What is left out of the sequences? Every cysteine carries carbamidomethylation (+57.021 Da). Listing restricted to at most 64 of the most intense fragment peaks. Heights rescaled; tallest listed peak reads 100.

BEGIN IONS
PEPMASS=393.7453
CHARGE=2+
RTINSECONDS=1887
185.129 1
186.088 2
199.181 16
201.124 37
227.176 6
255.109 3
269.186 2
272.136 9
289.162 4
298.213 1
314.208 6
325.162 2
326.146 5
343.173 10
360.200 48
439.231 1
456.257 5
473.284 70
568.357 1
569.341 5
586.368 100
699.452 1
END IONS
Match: SLLIANR, probability 99%
Modified residues: none
Calculated monoisotopic mass: 785.4759 Da
Mass error: +0.1 ppm
Bond coverage: 5 of 6
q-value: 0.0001
From protein: Acetyl-CoA hydrolase (CTHT_0015140, G0S1X1)
Protein positions: 696-702
Stretches of unproven order: N6-R7
Peak identities: 185.129: int(IA), 186.088: int(AN), 199.181: int(LL-CO), 201.124: b2, 227.176: int(LL), 272.136: y2-NH3, 289.162: y2, 298.213: int(LIA), 314.208: b3, 343.173: y3-NH3, 360.200: y3, 456.257: y4-NH3, 473.284: y4, 569.341: y5-NH3, 586.368: y5, 699.452: y6

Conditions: The sample was taken from Thermochaetoides thermophila. The sample: material: purified mitochondrial complex I. The protease here was trypsin. Acquisition: HCD on Orbitrap Fusion Lumos.